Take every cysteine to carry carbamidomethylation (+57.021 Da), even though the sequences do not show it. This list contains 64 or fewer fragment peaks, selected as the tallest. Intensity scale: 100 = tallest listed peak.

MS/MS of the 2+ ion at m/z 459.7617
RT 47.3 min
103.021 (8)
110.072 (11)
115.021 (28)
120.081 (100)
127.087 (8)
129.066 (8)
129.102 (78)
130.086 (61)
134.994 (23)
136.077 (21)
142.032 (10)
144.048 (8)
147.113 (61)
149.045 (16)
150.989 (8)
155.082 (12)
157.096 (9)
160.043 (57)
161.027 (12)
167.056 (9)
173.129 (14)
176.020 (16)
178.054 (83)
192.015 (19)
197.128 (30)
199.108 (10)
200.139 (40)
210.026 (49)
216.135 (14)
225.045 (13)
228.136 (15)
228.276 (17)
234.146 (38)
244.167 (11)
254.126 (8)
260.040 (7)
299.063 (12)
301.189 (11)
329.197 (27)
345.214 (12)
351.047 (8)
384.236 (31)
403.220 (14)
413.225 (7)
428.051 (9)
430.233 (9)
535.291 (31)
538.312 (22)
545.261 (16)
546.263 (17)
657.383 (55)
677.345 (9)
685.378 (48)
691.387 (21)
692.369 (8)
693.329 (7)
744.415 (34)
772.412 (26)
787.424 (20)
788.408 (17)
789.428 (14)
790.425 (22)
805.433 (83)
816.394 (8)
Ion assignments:
- immonium F, 120.08
- y7, 805.43
- y1-18, 129.10
- y1-17, 130.09
- y1, 147.11
- a6, 657.38
- b6, 685.38
- a2, 200.14
- y2, 234.15
- a7, 744.42
- y5, 535.29
- b3, 384.24
- b7, 772.41
- b5, 538.31
- y6, 691.39
- y7-18, 787.42
- y7-17, 788.41
- b2, 228.14
- y7(2+), 403.22
- y2-18, 216.14
- PG internal, 155.08
- PG-28 internal, 127.09
Top hit: INRPGFSK
Estimated probability: 99%
Modifications: none
Formula: C41H67N13O11
Calculated mass: 917.5083 Da
Error: +0.6 ppm
Cleavages seen: 6 of 7
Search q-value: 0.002

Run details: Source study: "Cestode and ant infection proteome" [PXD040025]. The sample was taken from Temnothorax nylanderi. Proteolysis was carried out with trypsin. The instrument was Q Exactive HF, and the fragmentation method was HCD.